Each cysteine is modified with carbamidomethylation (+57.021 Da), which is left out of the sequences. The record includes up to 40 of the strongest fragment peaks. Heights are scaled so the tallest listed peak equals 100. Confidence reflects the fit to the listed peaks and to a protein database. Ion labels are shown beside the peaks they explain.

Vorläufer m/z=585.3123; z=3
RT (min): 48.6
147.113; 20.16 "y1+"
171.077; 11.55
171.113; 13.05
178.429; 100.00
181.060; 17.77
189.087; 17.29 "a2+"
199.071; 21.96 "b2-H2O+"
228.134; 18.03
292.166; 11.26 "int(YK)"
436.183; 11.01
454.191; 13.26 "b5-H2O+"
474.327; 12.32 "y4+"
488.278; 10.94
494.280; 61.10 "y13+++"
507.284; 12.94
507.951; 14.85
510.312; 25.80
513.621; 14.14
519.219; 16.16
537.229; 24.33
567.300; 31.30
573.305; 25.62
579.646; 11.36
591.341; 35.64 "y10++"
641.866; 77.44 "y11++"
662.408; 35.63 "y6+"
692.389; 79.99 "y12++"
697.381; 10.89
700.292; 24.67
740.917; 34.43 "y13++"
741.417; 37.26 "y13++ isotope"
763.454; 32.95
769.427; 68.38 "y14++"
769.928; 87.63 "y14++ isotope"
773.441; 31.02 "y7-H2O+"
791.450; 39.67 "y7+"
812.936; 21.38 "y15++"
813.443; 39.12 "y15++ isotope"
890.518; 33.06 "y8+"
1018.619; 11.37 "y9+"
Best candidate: ESGPTTYKVT[Formyl]STLTIK (very likely, 85%)
Modified residues: formylation on T10
Molecular formula: C77H128N18O28
Theoretical neutral mass: 1752.9145 Da
Precursor error: +0.3 ppm
Precursor neutral mass: 1752.915 Da

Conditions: The sample was prepared from Homo sapiens. Sample details: material: synovial fluid, immunoprecipitated; clinical group: rheumatoid arthritis. The digest was prepared with trypsin. For these measurements the instrument was Orbitrap Fusion Lumos and fragmentation was done by HCD.